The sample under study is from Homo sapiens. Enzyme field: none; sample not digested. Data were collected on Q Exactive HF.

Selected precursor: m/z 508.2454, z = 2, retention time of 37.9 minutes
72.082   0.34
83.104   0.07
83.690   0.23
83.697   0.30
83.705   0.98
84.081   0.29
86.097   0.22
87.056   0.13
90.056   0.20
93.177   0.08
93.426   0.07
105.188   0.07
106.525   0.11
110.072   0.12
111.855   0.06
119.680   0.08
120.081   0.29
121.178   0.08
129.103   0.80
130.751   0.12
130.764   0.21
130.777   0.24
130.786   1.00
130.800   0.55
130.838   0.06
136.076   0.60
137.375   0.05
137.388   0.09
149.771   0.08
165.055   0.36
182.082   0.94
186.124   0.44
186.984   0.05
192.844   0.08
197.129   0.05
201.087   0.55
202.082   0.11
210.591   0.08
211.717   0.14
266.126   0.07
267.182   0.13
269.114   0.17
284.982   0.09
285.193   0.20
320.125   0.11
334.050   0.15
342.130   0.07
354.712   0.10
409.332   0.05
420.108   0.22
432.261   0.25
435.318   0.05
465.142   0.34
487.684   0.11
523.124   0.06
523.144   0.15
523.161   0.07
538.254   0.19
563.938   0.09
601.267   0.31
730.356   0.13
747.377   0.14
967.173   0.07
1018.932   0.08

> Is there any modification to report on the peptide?
No modification to report.

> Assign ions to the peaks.
ion	m/z
y_1 +Y	182.08
y_2 +S	269.11
b_2 +GK	186.12
b_3 +V	285.19
b_4 +F	432.26
b_7 +SNN	747.38
b_3-18	267.18
b_7-17	730.36
immonium V	72.08
immonium K-17	84.08
immonium N	87.06
immonium F	120.08
immonium Y	136.08

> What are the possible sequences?
* GKVFSNNSY (0.99)